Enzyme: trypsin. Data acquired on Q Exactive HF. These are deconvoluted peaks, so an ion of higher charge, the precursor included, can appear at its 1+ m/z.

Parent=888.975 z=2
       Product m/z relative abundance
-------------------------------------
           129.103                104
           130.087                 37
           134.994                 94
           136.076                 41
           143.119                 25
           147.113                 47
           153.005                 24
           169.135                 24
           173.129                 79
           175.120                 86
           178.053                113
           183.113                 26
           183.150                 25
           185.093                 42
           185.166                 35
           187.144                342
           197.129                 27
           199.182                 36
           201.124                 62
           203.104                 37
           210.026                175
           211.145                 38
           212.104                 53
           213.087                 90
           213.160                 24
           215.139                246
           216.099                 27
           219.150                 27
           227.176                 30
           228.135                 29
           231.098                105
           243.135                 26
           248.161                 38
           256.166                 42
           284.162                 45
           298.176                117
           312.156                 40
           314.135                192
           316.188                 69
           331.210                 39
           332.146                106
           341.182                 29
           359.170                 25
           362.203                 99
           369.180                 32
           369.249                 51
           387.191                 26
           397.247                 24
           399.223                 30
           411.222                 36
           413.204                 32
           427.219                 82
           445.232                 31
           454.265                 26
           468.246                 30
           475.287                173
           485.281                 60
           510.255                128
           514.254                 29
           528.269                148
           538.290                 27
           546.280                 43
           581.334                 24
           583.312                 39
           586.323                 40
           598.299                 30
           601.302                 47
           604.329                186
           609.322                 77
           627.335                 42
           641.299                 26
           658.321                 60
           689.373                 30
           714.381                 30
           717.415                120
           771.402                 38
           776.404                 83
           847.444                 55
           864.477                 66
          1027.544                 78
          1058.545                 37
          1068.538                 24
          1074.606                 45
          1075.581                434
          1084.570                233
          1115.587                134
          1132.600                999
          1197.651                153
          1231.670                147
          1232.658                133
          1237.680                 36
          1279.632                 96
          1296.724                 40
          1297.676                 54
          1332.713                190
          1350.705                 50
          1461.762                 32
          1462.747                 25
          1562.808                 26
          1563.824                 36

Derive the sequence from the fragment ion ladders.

Precursor: m/z 888.975; charge: 2+; neutral mass: 1775.935 Da.

Beginning at water plus a proton (19.018), read the y ions from the C-terminus:
y1 147.113: +128.095 = K
y2 248.161: +101.048 = T
y3 362.203: +114.042 = N
y4 475.287: +113.084 = L/I
y5 604.329: +129.042 = E
y6 717.415: +113.086 = L/I
y7 864.477: +147.062 = F
y9 1075.581: +211.104 = a gap (could be N + P, in either order)
y10 1132.600: +57.019 = G
y11 1231.670: +99.070 = V
y12 1332.713: +101.043 = T
y13 1461.762: +129.049 = E
y14 1562.808: +101.046 = T
From the final y ion to the full peptide (MH+): 214.13 = a gap (could be L/I + T, in either order)

b ions, from the N-terminus, starting at a proton (1.007):
b2 215.139: +214.132 = a gap (could be L/I + T, in either order)
b3 316.188: +101.049 = T
b4 445.232: +129.044 = E
b5 546.280: +101.048 = T

Together the steps give <gap 214.132>TETVG<gap 211.104>FLELNTK, with each open stretch written as its mass. L is written for L/I.

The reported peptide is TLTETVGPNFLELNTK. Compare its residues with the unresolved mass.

TL accounts for the 214.132 gap (calc. 214.132).
PN accounts for the 211.104 gap (calc. 211.096).
Whole peptide: calculated 1775.931 Da, measured 1775.935.

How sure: 0.99
Peaks accounted for: [(129.10, "y1-H2O"), (130.09, "y1-NH3"), (147.11, "y1"), (173.13, "internal TV-CO"), (183.11, "internal TV-H2O"), (187.14, "a2"), (197.13, "b2-H2O"), (201.12, "internal TV"), (203.10, "internal TE-CO"), (212.10, "internal PN"), (213.09, "internal TE-H2O"), (215.14, "b2"), (216.10, "internal NT"), (228.14, "internal LN"), (231.10, "internal TE"), (243.14, "internal LE"), (248.16, "y2"), (298.18, "b3-H2O"), (314.14, "internal TET-H2O"), (316.19, "b3"), (332.15, "internal TET"), (359.17, "internal PNF"), (362.20, "y3"), (387.19, "internal ETVG"), (427.22, "b4-H2O"), (445.23, "b4"), (475.29, "y4"), (528.27, "b5-H2O"), (538.29, "y9 2+"), (546.28, "b5"), (586.32, "y5-H2O"), (601.30, "internal PNFLE"), (604.33, "y5"), (627.34, "b6-H2O"), (714.38, "internal PNFLEL"), (717.42, "y6"), (847.44, "y7-NH3"), (864.48, "y7"), (1058.55, "y9-NH3"), (1075.58, "y9"), (1115.59, "y10-NH3"), (1132.60, "y10"), (1231.67, "y11"), (1332.71, "y12"), (1461.76, "y13"), (1562.81, "y14"), (1563.82, "y14 iso1")]